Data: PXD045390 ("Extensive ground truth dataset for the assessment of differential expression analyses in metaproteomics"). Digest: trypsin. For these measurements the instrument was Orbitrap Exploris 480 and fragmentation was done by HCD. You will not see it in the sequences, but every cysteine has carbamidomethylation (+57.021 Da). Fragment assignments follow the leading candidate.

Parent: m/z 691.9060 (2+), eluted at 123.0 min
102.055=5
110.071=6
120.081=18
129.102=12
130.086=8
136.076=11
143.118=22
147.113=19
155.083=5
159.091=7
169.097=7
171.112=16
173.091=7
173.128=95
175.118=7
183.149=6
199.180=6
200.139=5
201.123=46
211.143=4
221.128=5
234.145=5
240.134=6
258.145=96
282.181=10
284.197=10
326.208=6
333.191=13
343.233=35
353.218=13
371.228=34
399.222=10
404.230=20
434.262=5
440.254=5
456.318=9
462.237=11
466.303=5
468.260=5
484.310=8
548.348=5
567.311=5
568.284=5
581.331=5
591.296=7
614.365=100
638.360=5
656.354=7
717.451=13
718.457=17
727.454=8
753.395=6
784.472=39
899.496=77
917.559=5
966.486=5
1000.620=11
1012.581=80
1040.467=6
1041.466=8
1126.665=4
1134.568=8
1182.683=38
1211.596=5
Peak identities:
  147.113 y1 +K
  333.191 y2 +W
  404.230 y3 +A
  614.365 y5 +PI
  727.454 y6 +I
  784.472 y7 +G
  899.496 y8 +D
  1012.581 y9 +L
  1182.683 y11 +GL
  201.123 b2 +SL
  258.145 b3 +G
  371.228 b4 +L
  484.310 b5 +L
  656.354 b7 +DG
  129.102 y1-H2O
  130.086 y1-NH3
  240.134 b3-H2O
  353.218 b4-H2O
  466.303 b5-H2O
  581.331 b6-H2O
  173.128 a2
  343.233 a4
  456.318 a5
  143.118 internal-LG-CO
  171.112 internal-LG
  183.149 internal-IP-CO
  211.143 internal-IP
  282.181 internal-PIA
  284.197 internal-LGL
  399.222 internal-GLLD
  468.260 internal-PIAW
  159.091 W immonium
What it could be:
#1 SLGLLDGIPIAWK, near certain, 99%
Chemical formula: C66H107N15O17
Calculated monoisotopic mass: 1381.7969 Da
Mass error: +0.4 ppm
Intensity explained: 79%
Bonds covered: 10 of 12
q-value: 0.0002